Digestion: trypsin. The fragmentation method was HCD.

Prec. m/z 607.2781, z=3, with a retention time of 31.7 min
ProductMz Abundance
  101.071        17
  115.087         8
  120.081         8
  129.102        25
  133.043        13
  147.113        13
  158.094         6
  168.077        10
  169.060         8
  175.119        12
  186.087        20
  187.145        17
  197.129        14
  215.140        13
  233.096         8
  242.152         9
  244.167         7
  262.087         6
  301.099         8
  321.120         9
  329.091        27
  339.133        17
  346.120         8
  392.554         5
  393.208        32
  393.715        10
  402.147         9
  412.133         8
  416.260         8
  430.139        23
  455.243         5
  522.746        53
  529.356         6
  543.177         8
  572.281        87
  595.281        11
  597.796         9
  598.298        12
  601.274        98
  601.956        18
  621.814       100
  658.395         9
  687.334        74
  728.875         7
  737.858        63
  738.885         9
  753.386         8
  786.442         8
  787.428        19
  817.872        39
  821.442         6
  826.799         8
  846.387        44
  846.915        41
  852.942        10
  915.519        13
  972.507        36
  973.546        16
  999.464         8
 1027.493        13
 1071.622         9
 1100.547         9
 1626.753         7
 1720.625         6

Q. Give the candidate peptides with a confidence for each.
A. QGC[+57.0215]TMVVGSDGRYFSR [near certain]

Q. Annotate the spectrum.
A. 621.81 [y11++], 601.27 [prec-H2O+++], 572.28 [y4], 687.33 [y12++], 737.86 [y13++], 522.75 [y9++], 846.39 [y15++], 817.87 [y14++], 393.21 [y6++], 329.09 [b3-NH3], 430.14 [b4-NH3], 186.09 [b2], 101.07 [a1], 133.04 [immonium C(cam)], 175.12 [y1], 168.08 [b2-H2O], 120.08 [immonium F], 346.12 [b3], 233.10 [int TM], 169.06 [b2-NH3], 158.09 [a2], 262.09 [int C[+57.0215]T]

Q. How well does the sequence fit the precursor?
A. The theoretical value, m/z 607.2787, yields a relative error of -0.9 ppm.

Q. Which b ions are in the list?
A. b2 and b3.

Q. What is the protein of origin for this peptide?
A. Phosphoglucomutase-like protein 5 (PGM5, Q15124), residues 58 to 73.